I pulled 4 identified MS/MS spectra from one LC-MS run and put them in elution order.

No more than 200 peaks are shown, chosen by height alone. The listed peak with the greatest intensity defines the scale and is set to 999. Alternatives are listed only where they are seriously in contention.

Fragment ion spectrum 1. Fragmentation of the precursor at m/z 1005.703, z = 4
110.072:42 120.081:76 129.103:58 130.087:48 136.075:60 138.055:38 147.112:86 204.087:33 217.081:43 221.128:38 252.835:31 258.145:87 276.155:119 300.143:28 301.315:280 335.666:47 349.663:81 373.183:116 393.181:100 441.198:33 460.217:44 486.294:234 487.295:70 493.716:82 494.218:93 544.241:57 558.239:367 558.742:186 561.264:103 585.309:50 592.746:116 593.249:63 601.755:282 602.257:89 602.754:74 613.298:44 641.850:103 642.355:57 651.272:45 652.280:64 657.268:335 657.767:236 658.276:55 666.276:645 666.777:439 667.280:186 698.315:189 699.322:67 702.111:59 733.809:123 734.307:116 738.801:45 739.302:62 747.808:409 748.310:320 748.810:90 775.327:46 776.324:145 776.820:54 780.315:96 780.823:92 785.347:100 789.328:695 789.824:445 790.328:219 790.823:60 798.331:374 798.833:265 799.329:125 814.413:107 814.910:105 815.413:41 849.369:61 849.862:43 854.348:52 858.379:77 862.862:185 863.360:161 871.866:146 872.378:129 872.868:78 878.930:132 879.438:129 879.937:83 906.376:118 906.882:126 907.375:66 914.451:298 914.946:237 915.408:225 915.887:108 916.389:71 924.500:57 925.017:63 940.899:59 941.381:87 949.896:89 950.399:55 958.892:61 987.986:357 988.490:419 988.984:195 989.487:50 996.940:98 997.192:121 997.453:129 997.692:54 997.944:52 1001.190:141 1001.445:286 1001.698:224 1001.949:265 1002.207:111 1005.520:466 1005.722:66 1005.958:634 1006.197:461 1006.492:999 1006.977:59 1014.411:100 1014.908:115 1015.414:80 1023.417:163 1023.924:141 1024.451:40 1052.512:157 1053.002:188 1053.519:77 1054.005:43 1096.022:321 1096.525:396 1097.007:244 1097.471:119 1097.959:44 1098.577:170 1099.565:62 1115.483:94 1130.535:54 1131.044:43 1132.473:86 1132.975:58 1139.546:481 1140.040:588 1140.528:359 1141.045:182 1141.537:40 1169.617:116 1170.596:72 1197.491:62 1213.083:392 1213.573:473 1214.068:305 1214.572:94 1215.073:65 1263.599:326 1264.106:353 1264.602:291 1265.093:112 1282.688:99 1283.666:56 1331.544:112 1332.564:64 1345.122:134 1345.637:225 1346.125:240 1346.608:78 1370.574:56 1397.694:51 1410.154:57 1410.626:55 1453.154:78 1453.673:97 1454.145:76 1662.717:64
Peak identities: y_1 +K 147.112; y_2 +E 276.155; y_4 +PI 486.294; y_9 1098.577; y_10 +A 1169.617; y_10²⁺ 585.309; y_11 +I 1282.688; y_11²⁺ 641.850; y_14²⁺ +TED 814.413; y_15²⁺ +E 878.930; y_16²⁺ +A 914.451; y_17²⁺ +F 987.986; y_18²⁺ +E 1052.512; y_19²⁺ +S 1096.022; y_20²⁺ +S 1139.546; y_21²⁺ +F 1213.083; y_22²⁺ +T 1263.599; y_23²⁺ +Y 1345.122; y_25²⁺ +SE 1453.154; b_3 +RTD 373.183; b_4 +S 460.217; b_5 +T 561.264; b_6 +H 698.315; b_6²⁺ 349.663; b_7 +S 785.347; b_7²⁺ 393.181; b_8 +S 872.378; b_9²⁺ +N 493.716; b_10 +E 1115.483; b_10²⁺ 558.239; b_11²⁺ +S 601.755; b_12 +E 1331.544; b_12²⁺ 666.276; b_13²⁺ +Y 747.808; b_14²⁺ +T 798.331; b_15²⁺ +F 871.866; b_17²⁺ +SS 958.892; b_18²⁺ +E 1023.417; b_20²⁺ +FA 1132.473; y_1-H2O 129.103; y_1-NH3 130.087; y_2-H2O 258.145; y_20-H2O²⁺ 1130.535; b_5-NH3 544.241; b_10-H2O 1097.471; b_11-H2O²⁺ 592.746; b_12-H2O²⁺ 657.268; b_13-H2O²⁺ 738.801; b_13-NH3²⁺ 739.302; b_14-H2O²⁺ 789.328; b_15-H2O²⁺ 862.862; b_16-H2O²⁺ 906.376; b_17-H2O²⁺ 949.896; b_18-H2O²⁺ 1014.411; precursor-H2O⁴⁺ 1001.190; precursor-NH3⁴⁺ 1001.445; int TD 217.081; imm(H) 110.072; imm(F) 120.081; imm(Y) 136.075; y_4 M+1 487.295; b_9²⁺ M+1 494.218; b_10²⁺ M+1 558.742; b_11-H2O²⁺ M+1 593.249; b_11²⁺ M+1 602.257; b_11²⁺ M+2 602.754; y_11²⁺ M+1 642.355; b_12-H2O²⁺ M+1 657.767; b_12²⁺ M+1 666.777; b_12²⁺ M+2 667.280; b_6 M+1 699.322; b_13²⁺ M+1 748.310; b_13²⁺ M+2 748.810; b_14-H2O²⁺ M+1 789.824; b_14-H2O²⁺ M+2 790.328; b_14-H2O²⁺ M+3 790.823; b_14²⁺ M+1 798.833; b_14²⁺ M+2 799.329; y_14²⁺ M+1 814.910; y_14²⁺ M+2 815.413; b_15-H2O²⁺ M+1 863.360; y_15²⁺ M+1 879.438; y_15²⁺ M+2 879.937; b_16-H2O²⁺ M+1 906.882; y_16²⁺ M+1 914.946; b_17-H2O²⁺ M+1 950.399; y_17²⁺ M+1 988.490; y_17²⁺ M+2 988.984; y_17²⁺ M+3 989.487; precursor-NH3⁴⁺ M+1 1001.698; precursor-NH3⁴⁺ M+2 1001.949; precursor-NH3⁴⁺ M+3 1002.207; b_18-H2O²⁺ M+1 1014.908; b_18-H2O²⁺ M+2 1015.414; b_18²⁺ M+1 1023.924; y_19²⁺ M+1 1096.525; y_20-H2O²⁺ M+1 1131.044; b_20²⁺ M+1 1132.975; y_20²⁺ M+1 1140.040; y_22²⁺ M+1 1264.106; y_22²⁺ M+2 1264.602; y_22²⁺ M+3 1265.093
Candidate sequences: {"RTDSTHSSNESEYTFSSEFAETEDIAPRTEEPIEK": "very strong, 99%"}
PTMs: none
Cleavages seen: 25 of 34
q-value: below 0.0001
Source protein: Unconventional myosin-Va (Myo5a, Q99104)
Protein positions: 1112-1146
Observed mass: 4018.783 Da
Residues whose order the peaks leave open: R1-D3, T22-D24, P27-E31, P32-I33

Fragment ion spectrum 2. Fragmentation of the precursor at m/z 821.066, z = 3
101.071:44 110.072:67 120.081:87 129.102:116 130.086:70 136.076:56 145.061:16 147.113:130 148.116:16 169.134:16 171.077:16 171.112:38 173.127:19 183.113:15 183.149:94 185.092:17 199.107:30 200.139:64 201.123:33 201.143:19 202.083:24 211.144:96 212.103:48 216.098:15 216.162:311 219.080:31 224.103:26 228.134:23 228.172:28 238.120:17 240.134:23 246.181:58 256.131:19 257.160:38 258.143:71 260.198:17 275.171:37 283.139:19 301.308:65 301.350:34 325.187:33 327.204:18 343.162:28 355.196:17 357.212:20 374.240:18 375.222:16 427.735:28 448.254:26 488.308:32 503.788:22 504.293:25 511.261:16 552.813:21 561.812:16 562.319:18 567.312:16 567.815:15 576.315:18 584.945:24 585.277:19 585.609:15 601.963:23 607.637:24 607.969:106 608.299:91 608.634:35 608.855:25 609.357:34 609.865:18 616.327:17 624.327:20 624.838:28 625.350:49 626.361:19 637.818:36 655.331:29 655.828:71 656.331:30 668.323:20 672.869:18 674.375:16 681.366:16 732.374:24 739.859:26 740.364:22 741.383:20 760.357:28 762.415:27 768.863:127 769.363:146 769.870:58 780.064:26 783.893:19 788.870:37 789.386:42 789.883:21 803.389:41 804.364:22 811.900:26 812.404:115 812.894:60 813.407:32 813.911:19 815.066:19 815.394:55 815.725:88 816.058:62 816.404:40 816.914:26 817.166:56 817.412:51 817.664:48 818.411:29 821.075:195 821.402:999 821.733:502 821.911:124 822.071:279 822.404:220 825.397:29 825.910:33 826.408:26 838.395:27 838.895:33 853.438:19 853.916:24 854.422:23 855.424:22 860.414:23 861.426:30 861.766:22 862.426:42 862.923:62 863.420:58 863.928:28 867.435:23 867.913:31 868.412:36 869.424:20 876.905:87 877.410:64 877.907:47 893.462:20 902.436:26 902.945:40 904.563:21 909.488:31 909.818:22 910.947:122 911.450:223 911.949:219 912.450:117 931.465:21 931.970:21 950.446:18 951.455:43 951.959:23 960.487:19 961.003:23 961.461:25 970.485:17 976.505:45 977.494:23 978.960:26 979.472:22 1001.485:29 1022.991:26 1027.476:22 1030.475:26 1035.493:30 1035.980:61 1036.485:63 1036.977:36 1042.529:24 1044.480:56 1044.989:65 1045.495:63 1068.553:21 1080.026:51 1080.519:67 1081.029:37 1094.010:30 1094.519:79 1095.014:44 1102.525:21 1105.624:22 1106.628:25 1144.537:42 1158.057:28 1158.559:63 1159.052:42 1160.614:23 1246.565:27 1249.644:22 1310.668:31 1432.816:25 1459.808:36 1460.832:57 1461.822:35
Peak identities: y_1 +K 147.113; y_2 +Q 275.171; y_3 +V 374.240; y_5 +TS 562.319; y_6²⁺ +F 355.196; y_7 +C 812.404; y_14²⁺ 804.364; b_8²⁺ 427.735; b_12²⁺ 637.818; b_14²⁺ +FD 768.863; b_15²⁺ +I 825.397; b_16²⁺ +C 876.905; b_17²⁺ +F 950.446; b_19²⁺ +TS 1044.480; b_20²⁺ +V 1094.010; b_21²⁺ +Q 1158.057; y_1-H2O 129.102; y_1-NH3 130.086; y_2-H2O 257.160; y_2-NH3 258.143; y_3-NH3 357.212; y_18-H2O²⁺ 1022.991; y_21-NH3²⁺ 1144.537; b_14-NH3²⁺ 760.357; b_16-H2O²⁺ 867.913; b_19-H2O²⁺ 1035.493; b_19-NH3²⁺ 1035.980; precursor-H2O³⁺ 815.066; precursor-NH3³⁺ 815.394; imm(Q) 101.071; imm(F) 120.081; imm(Y) 136.076; y_1 M+1 148.116; b_14²⁺ M+1 769.363; b_14²⁺ M+2 769.870; y_7 M+1 813.407; precursor-NH3³⁺ M+1 815.725; precursor-NH3³⁺ M+2 816.058; b_16-H2O²⁺ M+1 868.412; b_16²⁺ M+1 877.410; b_16²⁺ M+2 877.907; b_19-NH3²⁺ M+1 1036.485; b_19²⁺ M+1 1044.989; b_19²⁺ M+2 1045.495; b_20²⁺ M+1 1094.519; b_20²⁺ M+2 1095.014; b_21²⁺ M+1 1158.559; b_21²⁺ M+2 1159.052
Candidate sequences: {"RGGQALRDAGYEFDICFTSVQK": "strong, 90%"}
PTMs: none
Cleavages seen: 9 of 21
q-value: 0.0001
Source protein: Phosphoglycerate mutase 1 (Pgam1, Q9DBJ1)
Protein positions: 40-61
Observed mass: 2460.176 Da
Residues whose order the peaks leave open: R1-D8, A9-E12, F13-D14, T18-S19

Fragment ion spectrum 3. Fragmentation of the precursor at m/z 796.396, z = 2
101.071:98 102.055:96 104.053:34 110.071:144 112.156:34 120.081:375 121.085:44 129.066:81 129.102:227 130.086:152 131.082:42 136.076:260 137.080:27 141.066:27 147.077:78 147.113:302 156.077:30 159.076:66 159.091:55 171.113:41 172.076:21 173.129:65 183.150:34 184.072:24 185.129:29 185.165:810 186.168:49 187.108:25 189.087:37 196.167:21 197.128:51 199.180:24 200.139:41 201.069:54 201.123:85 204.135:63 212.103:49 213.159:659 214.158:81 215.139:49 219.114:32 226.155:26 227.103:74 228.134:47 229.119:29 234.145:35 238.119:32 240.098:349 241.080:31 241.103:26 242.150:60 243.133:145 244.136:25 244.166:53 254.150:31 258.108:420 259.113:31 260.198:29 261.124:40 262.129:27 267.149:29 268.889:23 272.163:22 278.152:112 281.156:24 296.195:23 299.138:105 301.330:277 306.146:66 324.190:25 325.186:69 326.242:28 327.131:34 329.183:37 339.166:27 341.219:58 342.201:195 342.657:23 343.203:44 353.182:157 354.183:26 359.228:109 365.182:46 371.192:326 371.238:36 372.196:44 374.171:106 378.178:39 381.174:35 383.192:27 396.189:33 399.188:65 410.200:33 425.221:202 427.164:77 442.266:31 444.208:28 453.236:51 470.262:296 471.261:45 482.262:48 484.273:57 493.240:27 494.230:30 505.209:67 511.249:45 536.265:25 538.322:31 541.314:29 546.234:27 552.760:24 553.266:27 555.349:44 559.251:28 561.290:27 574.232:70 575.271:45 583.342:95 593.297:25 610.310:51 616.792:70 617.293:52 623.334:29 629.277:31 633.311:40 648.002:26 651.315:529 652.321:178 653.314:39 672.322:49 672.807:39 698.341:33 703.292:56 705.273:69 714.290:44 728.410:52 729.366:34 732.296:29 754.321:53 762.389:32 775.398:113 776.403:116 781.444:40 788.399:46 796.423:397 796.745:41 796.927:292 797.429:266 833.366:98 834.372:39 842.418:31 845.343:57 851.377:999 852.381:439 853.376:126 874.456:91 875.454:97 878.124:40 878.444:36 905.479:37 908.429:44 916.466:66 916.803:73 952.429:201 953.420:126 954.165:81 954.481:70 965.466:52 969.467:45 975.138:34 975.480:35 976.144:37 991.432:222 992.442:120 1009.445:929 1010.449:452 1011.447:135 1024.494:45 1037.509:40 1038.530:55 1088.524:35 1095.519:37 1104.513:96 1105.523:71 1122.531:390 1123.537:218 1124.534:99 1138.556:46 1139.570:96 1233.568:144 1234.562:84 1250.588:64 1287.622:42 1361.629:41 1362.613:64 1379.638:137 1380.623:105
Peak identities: y_1 +K 147.113; y_2 +M 278.152; y_3 +F 425.221; y_5 +PE 651.315; y_6 +C 754.321; y_7 +P 851.377; y_8 +T 952.429; y_9 +G 1009.445; y_10 +L 1122.531; y_11 +Q 1250.588; y_12 +E 1379.638; b_2 +VI 213.159; b_3 +E 342.201; b_4 +Q 470.262; b_5 +L 583.342; b_10 1038.530; y_1-H2O 129.102; y_1-NH3 130.086; y_2-NH3 261.124; y_5-H2O 633.311; y_7-H2O 833.366; y_9-H2O 991.432; y_10-H2O 1104.513; y_10-H2O²⁺ 552.760; y_11-NH3 1233.568; y_11-H2O²⁺ 616.792; y_12-H2O 1361.629; y_12-NH3 1362.613; b_3-H2O 324.190; b_4-NH3 453.236; b_6-NH3 623.334; a_2 185.165; a_4 442.266; a_5 555.349; int GT-CO 131.082; int GT-H2O 141.066; int GT 159.076; int LG 171.113; int PC 201.069; int IE-CO 215.139; int PE 227.103; int EQ-H2O 240.098; int QL 242.150; int IE 243.133; int EQ 258.108; int IEQ-H2O 353.182; int IEQ 371.192; int PEF 374.171; int PCPE 427.164; int IEQL 484.273; int PEFM 505.209; int PCPEF 574.232; int PCPEFM 705.273; imm(Q) 101.071; imm(E) 102.055; imm(M) 104.053; imm(F) 120.081; imm(F) M+1 121.085; a_2 M+1 186.168; int EQ-H2O M+1 241.103; int IE M+1 244.136; int EQ M+1 259.113; b_3 M+1 343.203; int IEQ-H2O M+1 354.183; int IEQ M+1 372.196; b_4 M+1 471.261; y_10-H2O²⁺ M+1 553.266; y_11-H2O²⁺ M+1 617.293; y_5 M+1 652.321; y_7-H2O M+1 834.372; y_7 M+1 852.381; y_9-H2O M+1 992.442; y_9 M+1 1010.449; y_9 M+2 1011.447; y_10-H2O M+1 1105.523; y_10 M+1 1123.537; y_10 M+2 1124.534; y_11-NH3 M+1 1234.562
Candidate sequences: {"VIEQLGTPCPEFMK": "very strong, 99%"}
PTMs: none
Cleavages seen: 12 of 13
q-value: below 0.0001
Observed mass: 1590.777 Da
Residues whose order the peaks leave open: V1-I2

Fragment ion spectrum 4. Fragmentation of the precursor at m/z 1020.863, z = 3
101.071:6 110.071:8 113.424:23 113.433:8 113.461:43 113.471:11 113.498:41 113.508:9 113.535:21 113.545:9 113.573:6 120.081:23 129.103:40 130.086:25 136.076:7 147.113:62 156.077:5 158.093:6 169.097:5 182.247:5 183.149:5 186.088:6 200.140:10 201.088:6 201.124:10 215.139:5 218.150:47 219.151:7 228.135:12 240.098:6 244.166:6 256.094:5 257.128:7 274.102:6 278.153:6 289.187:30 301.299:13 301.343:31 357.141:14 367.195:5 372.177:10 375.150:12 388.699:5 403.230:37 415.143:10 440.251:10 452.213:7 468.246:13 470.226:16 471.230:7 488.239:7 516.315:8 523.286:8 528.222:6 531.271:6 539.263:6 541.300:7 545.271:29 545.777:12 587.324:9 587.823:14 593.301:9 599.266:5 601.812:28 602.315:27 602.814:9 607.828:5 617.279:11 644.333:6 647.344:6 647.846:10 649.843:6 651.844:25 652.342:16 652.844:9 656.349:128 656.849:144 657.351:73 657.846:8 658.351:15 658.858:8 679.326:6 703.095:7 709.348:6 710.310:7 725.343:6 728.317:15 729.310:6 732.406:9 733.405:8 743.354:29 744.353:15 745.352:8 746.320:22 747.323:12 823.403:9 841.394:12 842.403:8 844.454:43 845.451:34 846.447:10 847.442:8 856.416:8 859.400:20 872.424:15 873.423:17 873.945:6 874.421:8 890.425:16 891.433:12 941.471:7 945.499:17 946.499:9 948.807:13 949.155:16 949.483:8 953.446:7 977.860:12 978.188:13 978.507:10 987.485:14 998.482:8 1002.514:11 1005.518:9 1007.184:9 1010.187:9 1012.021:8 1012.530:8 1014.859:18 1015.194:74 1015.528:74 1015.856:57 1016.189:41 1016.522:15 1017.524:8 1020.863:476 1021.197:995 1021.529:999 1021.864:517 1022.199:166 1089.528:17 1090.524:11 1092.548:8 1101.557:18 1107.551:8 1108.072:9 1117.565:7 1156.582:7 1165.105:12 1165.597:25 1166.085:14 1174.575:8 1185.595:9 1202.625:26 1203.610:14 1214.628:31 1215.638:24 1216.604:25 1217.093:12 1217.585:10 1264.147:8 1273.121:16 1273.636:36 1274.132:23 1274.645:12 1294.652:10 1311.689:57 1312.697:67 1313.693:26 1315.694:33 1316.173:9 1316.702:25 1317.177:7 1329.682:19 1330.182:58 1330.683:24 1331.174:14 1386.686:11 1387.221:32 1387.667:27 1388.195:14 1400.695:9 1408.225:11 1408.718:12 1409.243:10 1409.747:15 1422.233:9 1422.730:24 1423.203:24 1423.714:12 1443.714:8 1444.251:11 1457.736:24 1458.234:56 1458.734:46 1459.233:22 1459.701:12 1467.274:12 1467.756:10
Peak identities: y_1 +K 147.113; y_2 +A 218.150; y_3 +A 289.187; y_4 +N 403.230; y_5 +I 516.315; y_11²⁺ 587.324; y_12²⁺ +E 651.844; y_20²⁺ 1108.072; b_2 +EA 201.088; b_6 732.406; b_9 +NEN 1089.528; b_9²⁺ 545.271; b_10 +L 1202.625; b_10²⁺ 601.812; b_11 +I 1315.694; b_20²⁺ 1165.105; b_21²⁺ +C 1216.604; b_23²⁺ +LI 1329.682; b_24²⁺ +N 1386.686; b_25²⁺ +A 1422.233; b_26²⁺ +A 1457.736; y_1-H2O 129.103; y_1-NH3 130.086; y_2-H2O 200.140; y_2-NH3 201.124; y_13-NH3 1400.695; y_23-NH3²⁺ 1294.652; b_10-NH3 1185.595; b_10-NH3²⁺ 593.301; b_11-NH3²⁺ 649.843; b_20-NH3²⁺ 1156.582; b_22-H2O²⁺ 1264.147; precursor-H2O³⁺ 1014.859; precursor-NH3³⁺ 1015.194; precursor³⁺ 1020.863; imm(Y) 136.076; y_2 M+1 219.151; b_9²⁺ M+1 545.777; b_10²⁺ M+1 602.315; b_10²⁺ M+2 602.814; y_12²⁺ M+1 652.342; y_12²⁺ M+2 652.844; b_6 M+1 733.405; precursor-NH3³⁺ M+1 1015.528; precursor-NH3³⁺ M+2 1015.856; precursor-NH3³⁺ M+3 1016.189; precursor³⁺ M+1 1021.197; precursor³⁺ M+2 1021.529; precursor³⁺ M+3 1021.864; b_9 M+1 1090.524; b_20²⁺ M+1 1165.597; b_11 M+1 1316.702; b_23²⁺ M+1 1330.182; b_23²⁺ M+2 1330.683; b_23²⁺ M+3 1331.174; b_25²⁺ M+1 1422.730; b_26²⁺ M+1 1458.234; b_26²⁺ M+2 1458.734; b_26²⁺ M+3 1459.233
Candidate sequences: {"EAVRYINENLIINTDELGRDCLINAAK": "very strong, 99%"}
PTMs: none
Cleavages seen: 15 of 26
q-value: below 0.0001
Source protein: T-complex protein 1 subunit alpha (Tcp1, P11983)
Protein positions: 127-153
Observed mass: 3059.567 Da
Residues whose order the peaks leave open: E1-A2, V3-I6, E8-N9, I12-D15, L17-D20
Probable co-eluting peptide: DSATLEEIPLTQTSDFPPTATPASAQTAAK [z=3] - b_3 274.102; b_4 375.150; b_6 617.279; b_7 746.320; y_9 844.454; b_8 859.400; y_10 945.499; y_14 1311.689

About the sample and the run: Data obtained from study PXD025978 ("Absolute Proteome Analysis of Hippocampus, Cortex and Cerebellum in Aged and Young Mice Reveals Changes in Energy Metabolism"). Sample organism: Mus musculus. Recorded for this sample: strain: C57BL/10J; extract: SDS lysate, MED FASP LysC and trypsin digest. Protease: trypsin. These are HCD spectra acquired on Q Exactive HF.